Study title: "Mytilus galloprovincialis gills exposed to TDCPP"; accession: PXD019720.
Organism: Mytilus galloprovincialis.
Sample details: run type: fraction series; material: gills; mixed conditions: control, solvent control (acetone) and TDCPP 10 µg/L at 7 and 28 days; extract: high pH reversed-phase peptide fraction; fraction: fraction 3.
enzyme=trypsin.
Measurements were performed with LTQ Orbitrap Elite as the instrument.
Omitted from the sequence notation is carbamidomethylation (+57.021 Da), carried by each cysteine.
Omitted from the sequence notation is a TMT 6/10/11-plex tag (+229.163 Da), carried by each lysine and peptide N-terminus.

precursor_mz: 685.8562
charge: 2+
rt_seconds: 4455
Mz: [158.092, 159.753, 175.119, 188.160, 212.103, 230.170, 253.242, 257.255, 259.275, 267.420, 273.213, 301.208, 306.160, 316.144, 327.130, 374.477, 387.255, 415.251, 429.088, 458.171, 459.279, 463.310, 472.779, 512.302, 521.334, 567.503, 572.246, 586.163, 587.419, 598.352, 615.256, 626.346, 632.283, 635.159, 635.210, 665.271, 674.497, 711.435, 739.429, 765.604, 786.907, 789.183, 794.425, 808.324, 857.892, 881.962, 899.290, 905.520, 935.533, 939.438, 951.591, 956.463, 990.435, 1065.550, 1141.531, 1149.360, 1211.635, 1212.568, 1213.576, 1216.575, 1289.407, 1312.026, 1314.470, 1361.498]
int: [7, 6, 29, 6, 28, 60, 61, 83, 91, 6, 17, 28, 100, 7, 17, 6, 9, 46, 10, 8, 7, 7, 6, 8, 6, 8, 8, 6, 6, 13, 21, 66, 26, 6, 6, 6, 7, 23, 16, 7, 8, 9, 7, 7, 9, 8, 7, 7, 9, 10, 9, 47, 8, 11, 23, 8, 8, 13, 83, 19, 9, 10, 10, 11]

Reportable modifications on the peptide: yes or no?
No modifications to list.

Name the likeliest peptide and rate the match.
ANPNIPNDMR
How sure: 0.99

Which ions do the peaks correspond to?
y2 306.160
b4 626.346
intact tag 230.170
y8 956.463
b2 415.251
y1 175.119
b1 301.208
y5 632.283
a5 711.435
y5-NH3 615.256
internal PND 327.130
a1 273.213
b5 739.429
a4 598.352
b8 1065.550
y8-NH3 939.438
a2 387.255
b3 512.302
internal PNDM 458.171
y1-NH3 158.092

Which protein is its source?
Fumarylacetoacetase-like C-terminal domain-containing protein (MGAL_10B070007, A0A8B6EHT6), residues 30 to 39.

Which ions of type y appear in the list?
y1, y2, y5 and y8.

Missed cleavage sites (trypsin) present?
The peptide contains none.